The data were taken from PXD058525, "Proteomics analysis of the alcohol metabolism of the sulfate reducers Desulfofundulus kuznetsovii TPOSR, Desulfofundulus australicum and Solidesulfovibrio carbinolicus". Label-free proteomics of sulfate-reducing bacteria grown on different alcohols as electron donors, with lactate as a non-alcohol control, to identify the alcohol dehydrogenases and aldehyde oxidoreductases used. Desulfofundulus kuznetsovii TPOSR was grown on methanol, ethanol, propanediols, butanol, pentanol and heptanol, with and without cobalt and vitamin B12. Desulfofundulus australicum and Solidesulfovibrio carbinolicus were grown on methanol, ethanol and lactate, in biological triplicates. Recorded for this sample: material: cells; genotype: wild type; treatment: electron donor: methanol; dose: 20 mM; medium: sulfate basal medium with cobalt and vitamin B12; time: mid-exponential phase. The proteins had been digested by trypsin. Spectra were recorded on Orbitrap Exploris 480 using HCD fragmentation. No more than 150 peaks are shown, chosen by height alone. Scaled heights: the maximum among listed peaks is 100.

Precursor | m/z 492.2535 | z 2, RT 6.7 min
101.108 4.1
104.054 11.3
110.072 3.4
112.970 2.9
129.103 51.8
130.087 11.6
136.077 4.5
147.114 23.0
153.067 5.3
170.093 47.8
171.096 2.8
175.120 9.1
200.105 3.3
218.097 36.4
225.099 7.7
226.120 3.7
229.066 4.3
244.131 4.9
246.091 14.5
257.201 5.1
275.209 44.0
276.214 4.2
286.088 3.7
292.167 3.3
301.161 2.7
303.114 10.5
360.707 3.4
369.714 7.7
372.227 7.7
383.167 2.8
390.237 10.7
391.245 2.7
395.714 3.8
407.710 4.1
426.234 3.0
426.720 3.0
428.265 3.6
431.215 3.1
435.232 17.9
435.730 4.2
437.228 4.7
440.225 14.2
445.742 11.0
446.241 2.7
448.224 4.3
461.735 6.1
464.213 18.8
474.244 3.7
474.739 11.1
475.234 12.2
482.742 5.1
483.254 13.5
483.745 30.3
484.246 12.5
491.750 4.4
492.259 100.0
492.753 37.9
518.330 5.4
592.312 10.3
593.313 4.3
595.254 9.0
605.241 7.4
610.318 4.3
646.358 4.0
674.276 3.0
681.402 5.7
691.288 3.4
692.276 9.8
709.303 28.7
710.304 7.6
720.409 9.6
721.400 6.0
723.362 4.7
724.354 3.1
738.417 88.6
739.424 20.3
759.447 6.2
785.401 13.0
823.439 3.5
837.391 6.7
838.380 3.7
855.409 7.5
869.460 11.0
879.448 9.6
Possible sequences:
  NMGYKDKK, firm
Modifications: none
Monoisotopic mass: 982.4906 Da
Precursor mass error: +1.9 ppm
Cleavages seen: 7 of 7
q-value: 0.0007
From protein: Phosphoenolpyruvate synthase (C3Y92_12885, A0A4P6HLI7)
Position in protein: 362-369
Observed mass: 982.492 Da
Order not shown by the fragments: none
What each peak is:
immonium K	101.108
immonium M	104.054
y1-H2O	129.103
y1-NH3	130.087
immonium Y	136.077
y1	147.114
a2	218.097
b2-NH3	229.066
int KD	244.131
b2	246.091
y2-H2O	257.201
y2	275.209
y2 isotope	276.214
b3-NH3	286.088
int YK	292.167
b3	303.114
y6-H2O^2+	360.707
y6^2+	369.714
y3-H2O	372.227
y3	390.237
y7-H2O^2+	426.234
y7-NH3^2+	426.720
y7^2+	435.232
y7^2+ isotope	435.730
int GYKD	464.213
precursor-H2O^2+	483.254
precursor-NH3^2+	483.745
precursor-NH3^2+ isotope	484.246
precursor^2+	492.259
y4	518.330
y5	681.402
b6-H2O	691.288
b6-NH3	692.276
b6	709.303
b6 isotope	710.304
y6-H2O	720.409
y6-NH3	721.400
y6	738.417
y6 isotope	739.424
b7	837.391
y7	869.460